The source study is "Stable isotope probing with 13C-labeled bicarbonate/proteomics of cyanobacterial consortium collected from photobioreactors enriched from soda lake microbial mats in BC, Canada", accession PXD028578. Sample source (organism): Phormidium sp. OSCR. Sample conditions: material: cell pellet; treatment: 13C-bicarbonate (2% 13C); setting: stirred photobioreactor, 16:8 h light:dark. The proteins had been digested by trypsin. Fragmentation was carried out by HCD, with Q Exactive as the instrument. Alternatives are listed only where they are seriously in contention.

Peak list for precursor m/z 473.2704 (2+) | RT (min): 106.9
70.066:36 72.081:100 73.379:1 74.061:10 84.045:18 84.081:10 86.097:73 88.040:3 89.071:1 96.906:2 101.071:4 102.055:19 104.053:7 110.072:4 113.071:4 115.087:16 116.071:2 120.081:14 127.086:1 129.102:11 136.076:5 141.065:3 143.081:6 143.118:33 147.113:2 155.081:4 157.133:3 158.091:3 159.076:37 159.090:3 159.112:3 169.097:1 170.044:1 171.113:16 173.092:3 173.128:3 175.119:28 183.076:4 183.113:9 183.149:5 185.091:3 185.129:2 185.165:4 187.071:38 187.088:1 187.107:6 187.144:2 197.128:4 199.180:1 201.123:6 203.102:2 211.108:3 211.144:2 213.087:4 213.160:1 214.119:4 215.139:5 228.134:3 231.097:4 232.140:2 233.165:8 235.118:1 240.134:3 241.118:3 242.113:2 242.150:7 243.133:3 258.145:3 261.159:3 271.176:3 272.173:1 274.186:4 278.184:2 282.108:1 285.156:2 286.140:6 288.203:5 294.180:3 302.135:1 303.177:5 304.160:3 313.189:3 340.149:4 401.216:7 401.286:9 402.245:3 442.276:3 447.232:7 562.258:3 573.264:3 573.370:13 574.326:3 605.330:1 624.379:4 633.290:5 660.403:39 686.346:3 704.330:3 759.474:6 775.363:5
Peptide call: DAVSTALLR
ID confidence: very strong
Competing matches: nothing close
Chemical formula: C40H72N12O14
Monoisotopic mass: 944.5291 Da
Error: -3.0 ppm
Intensity explained: 56%
Bond coverage: 6 of 8
Precursor neutral mass: 944.526 Da
Order taken from the database: D1-A2, T5-A6
What each peak is: 72.08 [imm(V)], 86.10 [imm(L/I)], 660.40 [y6], 187.07 [b2], 159.08 [a2], 143.12 [internal-AV-CO], 175.12 [y1], 171.11 [internal-AV], 573.37 [y5], 74.06 [imm(T)], 401.29 [y3], 286.14 [b3], 187.11 [internal-VS], 759.47 [y7], 288.20 [y2], 155.08 [internal-TA-H2O], 258.15 [a3], 271.18 [y2-NH3], 88.04 [a1], 157.13 [internal-AL-CO], 159.11 [internal-VS-CO], 158.09 [y1-NH3], 173.09 [internal-TA], 278.18 [y5-H2O++], 185.13 [internal-AL], 169.10 [internal-VS-H2O]